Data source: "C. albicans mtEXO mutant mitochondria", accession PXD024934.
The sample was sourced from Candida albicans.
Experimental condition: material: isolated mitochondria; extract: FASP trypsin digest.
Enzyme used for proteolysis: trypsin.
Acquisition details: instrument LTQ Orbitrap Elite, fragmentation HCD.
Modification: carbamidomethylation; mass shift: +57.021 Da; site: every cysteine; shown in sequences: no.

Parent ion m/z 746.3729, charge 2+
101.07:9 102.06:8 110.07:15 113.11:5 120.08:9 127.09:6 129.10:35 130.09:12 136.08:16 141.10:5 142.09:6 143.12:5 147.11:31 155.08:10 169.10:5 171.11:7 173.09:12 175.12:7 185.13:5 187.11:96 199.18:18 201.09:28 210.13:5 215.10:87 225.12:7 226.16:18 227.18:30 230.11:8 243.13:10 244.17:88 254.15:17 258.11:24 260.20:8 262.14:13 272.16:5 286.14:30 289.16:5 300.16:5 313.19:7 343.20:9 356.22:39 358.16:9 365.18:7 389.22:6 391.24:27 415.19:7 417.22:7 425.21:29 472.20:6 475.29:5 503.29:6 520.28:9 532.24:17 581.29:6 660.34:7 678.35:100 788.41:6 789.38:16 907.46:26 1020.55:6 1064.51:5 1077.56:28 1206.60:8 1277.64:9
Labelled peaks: 147.11 [y1 +K] | 262.14 [y2 +D] | 425.21 [y3 +Y] | 581.29 [y5 +GV] | 678.35 [y6 +P] | 907.46 [y8 +TQ] | 1020.55 [y9 +L] | 1077.56 [y10 +G] | 1206.60 [y11 +E] | 1277.64 [y12 +A] | 215.10 [b2 +DV] | 286.14 [b3 +A] | 415.19 [b4 +E] | 129.10 [y1-H2O] | 130.09 [y1-NH3] | 660.34 [y6-H2O] | 788.41 [y7-H2O] | 789.38 [y7-NH3] | 187.11 [a2] | 127.09 [internal PG-CO] | 143.12 [internal VA-CO] | 155.08 [internal PG] | 171.11 [internal VA] | 173.09 [internal AE-CO] | 201.09 [internal AE] | 230.11 [internal TQ] | 254.15 [internal PGV] | 258.11 [internal AEG] | 272.16 [internal GLT] | 300.16 [internal VAE] | 343.20 [internal LTQ] | 417.22 [internal PGVY] | 532.24 [internal PGVYD] | 101.07 [immonium Q] | 102.06 [immonium E] | 136.08 [immonium Y]
Match: DVAEGLTQPGVYDK
Match probability: 0.99
Runners-up: none found
Modified residues: none; Elemental formula: C65H102N16O24; Share of listed intensity explained: 67%; Backbone bonds with an ion: 10 of 13; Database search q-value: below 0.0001; Source protein: ER oxidoreductin (ERO1, A0A1D8PER8); Position in protein: 438-451; Observed mass: 1490.731 Da; Order not shown by the fragments: D1-V2, T7-Q8, G10-V11